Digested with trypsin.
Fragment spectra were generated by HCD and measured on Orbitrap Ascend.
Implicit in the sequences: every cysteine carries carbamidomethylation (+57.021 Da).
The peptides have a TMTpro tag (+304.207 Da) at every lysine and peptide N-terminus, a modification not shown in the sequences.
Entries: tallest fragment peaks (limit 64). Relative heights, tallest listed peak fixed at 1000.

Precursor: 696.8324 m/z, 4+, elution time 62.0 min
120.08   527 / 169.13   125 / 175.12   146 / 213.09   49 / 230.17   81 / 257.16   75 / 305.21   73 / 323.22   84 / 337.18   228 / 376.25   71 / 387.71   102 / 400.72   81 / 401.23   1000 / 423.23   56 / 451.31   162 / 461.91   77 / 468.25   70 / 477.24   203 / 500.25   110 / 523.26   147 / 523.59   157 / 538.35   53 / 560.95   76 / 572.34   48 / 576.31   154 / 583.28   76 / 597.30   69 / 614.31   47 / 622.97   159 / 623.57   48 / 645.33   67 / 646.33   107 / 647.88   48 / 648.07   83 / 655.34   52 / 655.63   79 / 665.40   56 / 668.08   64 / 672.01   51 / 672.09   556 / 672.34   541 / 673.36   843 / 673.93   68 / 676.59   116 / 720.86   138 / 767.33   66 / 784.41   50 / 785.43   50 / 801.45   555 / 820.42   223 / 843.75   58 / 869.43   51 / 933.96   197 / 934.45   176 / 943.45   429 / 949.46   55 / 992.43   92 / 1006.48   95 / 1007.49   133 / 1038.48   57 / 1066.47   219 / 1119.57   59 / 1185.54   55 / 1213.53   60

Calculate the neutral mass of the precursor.
Neutral mass: 2783.300 Da; formula: (m/z − 1.00728) × 4.

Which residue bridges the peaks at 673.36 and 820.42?
The gap is 147.06, which matches phenylalanine (F), residue mass 147.07.

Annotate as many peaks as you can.
b(5)^2 at 401.23, y(6) at 673.36, b(5) at 801.45, prec-H3PO4^4 at 672.34, imm(F) at 120.08, y(17)-H3PO4^2 at 943.45, y(6)^2 at 337.18, y(7) at 820.42, y(4) at 477.24, b(15)-H3PO4^2 at 933.96, y(5) at 576.31, y(1) at 175.12, b(16)-H3PO4^2 at 1007.49, b(11)^3 at 500.25, y(9) at 1006.48, y(17)^2 at 992.43, b(15)^3 at 655.63, b(10)^3 at 461.91, int PRVDD at 583.28, tag ion at 305.21, int DPRV at 468.25, y(10) at 1119.57, y(8) at 949.46, y(6)-H2O at 655.34, b(14)-H3PO4^2 at 869.43, int PD at 213.09, b(3)-NH3 at 572.34

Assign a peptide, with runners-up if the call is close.
RGAPDPRVDDDS(+79.97)LGEFPVTNSR
How sure: 99%